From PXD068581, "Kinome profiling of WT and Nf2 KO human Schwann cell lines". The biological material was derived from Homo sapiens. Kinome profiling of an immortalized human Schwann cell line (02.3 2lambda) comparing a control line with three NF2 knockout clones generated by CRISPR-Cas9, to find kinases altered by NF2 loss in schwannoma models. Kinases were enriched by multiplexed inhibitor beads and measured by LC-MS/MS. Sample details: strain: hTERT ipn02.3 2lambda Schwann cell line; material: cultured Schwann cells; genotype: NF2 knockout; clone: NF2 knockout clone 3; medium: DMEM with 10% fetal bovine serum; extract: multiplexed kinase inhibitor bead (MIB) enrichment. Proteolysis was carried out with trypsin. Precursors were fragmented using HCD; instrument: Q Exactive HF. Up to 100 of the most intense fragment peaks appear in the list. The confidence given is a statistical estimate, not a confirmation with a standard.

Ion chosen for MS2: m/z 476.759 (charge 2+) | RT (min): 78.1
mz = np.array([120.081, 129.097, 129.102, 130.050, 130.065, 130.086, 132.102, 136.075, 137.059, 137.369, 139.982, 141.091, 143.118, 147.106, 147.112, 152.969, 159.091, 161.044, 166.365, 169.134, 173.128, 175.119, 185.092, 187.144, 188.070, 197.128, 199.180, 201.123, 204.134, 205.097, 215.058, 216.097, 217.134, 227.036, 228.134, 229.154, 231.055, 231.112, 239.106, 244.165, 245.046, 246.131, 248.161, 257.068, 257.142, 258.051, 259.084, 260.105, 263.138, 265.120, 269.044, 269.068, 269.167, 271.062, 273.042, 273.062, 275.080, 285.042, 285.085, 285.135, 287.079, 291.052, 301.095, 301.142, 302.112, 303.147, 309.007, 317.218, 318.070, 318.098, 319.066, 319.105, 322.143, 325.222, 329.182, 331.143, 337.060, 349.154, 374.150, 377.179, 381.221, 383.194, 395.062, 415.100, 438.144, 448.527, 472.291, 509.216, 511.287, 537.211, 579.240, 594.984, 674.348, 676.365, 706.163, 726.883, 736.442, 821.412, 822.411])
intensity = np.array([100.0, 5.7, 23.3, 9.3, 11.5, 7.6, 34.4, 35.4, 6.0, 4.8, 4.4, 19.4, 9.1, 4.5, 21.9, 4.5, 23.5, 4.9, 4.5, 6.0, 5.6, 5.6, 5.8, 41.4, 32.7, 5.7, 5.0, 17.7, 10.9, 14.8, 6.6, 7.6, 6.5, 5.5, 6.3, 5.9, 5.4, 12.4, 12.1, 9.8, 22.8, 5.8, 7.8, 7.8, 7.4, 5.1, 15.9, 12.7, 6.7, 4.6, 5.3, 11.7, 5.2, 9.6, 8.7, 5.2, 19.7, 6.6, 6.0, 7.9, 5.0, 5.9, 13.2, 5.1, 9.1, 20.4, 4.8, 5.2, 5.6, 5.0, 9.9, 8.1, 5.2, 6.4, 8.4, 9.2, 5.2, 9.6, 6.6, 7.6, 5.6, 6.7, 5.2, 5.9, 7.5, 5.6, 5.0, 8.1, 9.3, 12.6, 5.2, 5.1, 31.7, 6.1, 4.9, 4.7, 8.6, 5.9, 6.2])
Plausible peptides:
1) KPVADYFL (fairly high, 90%)
Modifications: none
Elemental formula: C47H69N9O12
Calculated monoisotopic mass: 951.5066 Da
Share of listed intensity explained: 22%
Cleavages seen: 4 of 7
Taxon: Homo sapiens
Measured neutral mass: 951.503 Da
Peak identities: y1+ 132.102; b3+ 325.222; b5+ 511.287; b6+ 674.348; b7+ 821.412; int. PVAD 383.194; Imm-F 120.081; Imm-Y 136.075; b7+ iso1 822.411